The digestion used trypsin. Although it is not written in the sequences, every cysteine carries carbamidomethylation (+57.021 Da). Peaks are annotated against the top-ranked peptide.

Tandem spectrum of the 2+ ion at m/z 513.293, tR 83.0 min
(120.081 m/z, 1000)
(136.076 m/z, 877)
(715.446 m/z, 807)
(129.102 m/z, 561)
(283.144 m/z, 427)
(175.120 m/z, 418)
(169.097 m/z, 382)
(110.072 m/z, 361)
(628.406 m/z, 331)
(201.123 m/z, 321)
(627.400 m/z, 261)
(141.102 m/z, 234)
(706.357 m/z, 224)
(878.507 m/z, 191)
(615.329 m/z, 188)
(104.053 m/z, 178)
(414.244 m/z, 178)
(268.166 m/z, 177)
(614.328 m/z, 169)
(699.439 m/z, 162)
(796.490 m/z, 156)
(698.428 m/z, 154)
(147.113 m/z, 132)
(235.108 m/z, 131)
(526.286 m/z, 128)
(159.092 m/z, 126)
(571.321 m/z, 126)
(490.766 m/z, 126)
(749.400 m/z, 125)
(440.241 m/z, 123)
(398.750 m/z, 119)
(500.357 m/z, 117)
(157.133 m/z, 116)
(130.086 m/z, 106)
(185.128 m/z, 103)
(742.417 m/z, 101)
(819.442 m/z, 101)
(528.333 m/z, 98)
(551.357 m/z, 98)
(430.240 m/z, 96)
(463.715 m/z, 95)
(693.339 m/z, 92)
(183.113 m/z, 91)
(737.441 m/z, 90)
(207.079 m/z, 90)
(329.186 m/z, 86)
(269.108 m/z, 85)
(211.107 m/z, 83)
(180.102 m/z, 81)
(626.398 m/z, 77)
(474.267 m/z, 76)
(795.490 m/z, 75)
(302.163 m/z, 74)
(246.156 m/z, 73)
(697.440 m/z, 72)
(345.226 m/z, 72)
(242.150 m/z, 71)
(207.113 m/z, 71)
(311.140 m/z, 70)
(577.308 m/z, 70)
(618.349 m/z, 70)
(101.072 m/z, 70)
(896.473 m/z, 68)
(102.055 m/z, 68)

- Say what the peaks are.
  175.120	y1 +R
500.357	y4 +LIV
715.446	y6 +SQ
878.507	y7 +Y
311.140	b2 +FY
697.440	y6-18
698.428	y6-17
283.144	a2
101.072	imm(Q)
120.081	imm(F)
136.076	imm(Y)

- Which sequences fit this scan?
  {"FYSQLIVR": "firm, 99%"}

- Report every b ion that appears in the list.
  b2.